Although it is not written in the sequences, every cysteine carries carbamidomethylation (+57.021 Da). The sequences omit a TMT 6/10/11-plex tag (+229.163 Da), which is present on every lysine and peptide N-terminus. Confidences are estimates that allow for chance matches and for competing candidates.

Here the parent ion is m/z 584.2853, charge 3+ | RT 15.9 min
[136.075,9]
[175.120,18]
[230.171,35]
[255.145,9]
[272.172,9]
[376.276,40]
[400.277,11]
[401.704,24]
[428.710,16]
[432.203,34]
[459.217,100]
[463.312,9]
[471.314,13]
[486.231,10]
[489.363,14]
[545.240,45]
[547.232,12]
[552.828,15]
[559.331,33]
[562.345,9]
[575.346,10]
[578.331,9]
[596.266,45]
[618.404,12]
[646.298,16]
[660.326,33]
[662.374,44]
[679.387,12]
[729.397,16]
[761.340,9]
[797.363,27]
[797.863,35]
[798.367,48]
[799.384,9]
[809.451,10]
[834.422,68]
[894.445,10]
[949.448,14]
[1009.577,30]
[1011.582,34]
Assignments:
175.120,y_1
272.172,y_2
432.203,y_3
547.232,y_4
646.298,y_5
401.704,y_6(2+)
459.217,y_7(2+)
545.240,y_9(2+)
400.277,b_2
662.374,b_4
834.422,b_6
949.448,b_7
660.326,b_10(2+)
255.145,y_2-17
486.231,internal DDRV
230.171,intact tag
Leading candidate: GIFDGDDRVDCPR
Conf.: confident
Modified residues: only the fixed ones
Elemental formula: C70[13C]4H116N21[15N]O25S
Matched intensity: 51%
Bond coverage: 9 of 12
Protein: Serine protease (CHLRE_06g267750v5, A0A2K3DN45)
Neutral mass: 1749.834 Da

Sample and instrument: Organism: Chlamydomonas reinhardtii. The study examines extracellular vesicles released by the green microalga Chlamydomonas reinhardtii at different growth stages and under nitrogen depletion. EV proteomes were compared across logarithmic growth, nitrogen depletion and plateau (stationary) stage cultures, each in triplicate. The proteins underwent trypsin digestion. Fragment spectra were generated by HCD and measured on Orbitrap Fusion.